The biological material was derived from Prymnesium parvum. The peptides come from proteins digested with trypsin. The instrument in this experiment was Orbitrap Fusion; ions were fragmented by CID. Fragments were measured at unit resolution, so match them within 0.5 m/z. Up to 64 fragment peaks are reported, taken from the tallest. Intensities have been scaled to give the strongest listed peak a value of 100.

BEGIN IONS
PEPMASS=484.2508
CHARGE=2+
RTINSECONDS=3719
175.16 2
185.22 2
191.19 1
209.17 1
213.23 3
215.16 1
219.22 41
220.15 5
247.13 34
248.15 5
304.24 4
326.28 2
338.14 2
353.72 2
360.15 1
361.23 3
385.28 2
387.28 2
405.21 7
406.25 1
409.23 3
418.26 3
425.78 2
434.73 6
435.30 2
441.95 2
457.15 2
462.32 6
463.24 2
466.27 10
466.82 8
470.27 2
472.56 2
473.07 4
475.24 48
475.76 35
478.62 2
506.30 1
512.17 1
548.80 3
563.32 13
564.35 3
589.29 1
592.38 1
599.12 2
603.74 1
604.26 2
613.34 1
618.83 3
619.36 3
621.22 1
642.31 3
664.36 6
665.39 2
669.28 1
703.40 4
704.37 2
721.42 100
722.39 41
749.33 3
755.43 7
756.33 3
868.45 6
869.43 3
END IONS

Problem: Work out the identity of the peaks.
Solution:
361.23,y2 +WR
462.32,y3 +T
563.32,y4 +T
664.36,y5 +T
721.42,y6 +G
868.45,y7 +F
434.73,y7 2+
247.13,b2 +VF
304.24,b3 +G
405.21,b4 +T
703.40,y6-H2O
387.28,b4-H2O
219.22,a2
475.24,parent-H2O 2+
406.25,b4 iso1
463.24,y3 iso1
564.35,y4 iso1
665.39,y5 iso1
722.39,y6 iso1
869.43,y7 iso1

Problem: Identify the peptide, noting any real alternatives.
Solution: {"VFGTTTWR": 0.99}